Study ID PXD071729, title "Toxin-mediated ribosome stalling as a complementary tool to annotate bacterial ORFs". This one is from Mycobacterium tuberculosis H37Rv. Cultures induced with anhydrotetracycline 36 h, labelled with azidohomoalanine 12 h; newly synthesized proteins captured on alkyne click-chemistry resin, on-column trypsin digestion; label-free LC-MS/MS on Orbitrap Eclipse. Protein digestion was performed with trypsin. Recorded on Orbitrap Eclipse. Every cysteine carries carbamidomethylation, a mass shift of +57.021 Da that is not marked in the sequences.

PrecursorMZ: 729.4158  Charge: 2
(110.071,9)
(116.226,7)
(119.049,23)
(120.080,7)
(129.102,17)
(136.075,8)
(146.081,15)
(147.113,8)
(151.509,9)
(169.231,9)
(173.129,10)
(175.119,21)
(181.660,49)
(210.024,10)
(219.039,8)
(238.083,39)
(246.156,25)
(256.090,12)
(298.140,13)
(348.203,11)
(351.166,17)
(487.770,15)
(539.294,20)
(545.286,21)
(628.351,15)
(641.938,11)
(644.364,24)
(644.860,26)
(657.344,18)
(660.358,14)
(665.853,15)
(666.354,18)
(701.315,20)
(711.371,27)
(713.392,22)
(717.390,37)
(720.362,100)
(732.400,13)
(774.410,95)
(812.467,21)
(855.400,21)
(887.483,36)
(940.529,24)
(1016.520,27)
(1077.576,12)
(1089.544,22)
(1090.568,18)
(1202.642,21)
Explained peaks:
175.119: y1+
246.156: y2+
628.351: y6+
812.467: y8+
940.529: y9+
1077.576: y10+
539.294: y10++
644.364: y12++
110.071: immonium H
644.860: y12++ isotope
Likeliest peptide: AVPIHQAIVAPDAR (99%)
Precursor error: +1.4 ppm
From protein: Protein Rv0786c (Rv0786c, P71839)
Order not fixed by the main ion series: A1-V2, P3-I4, A7-I8, V9-D12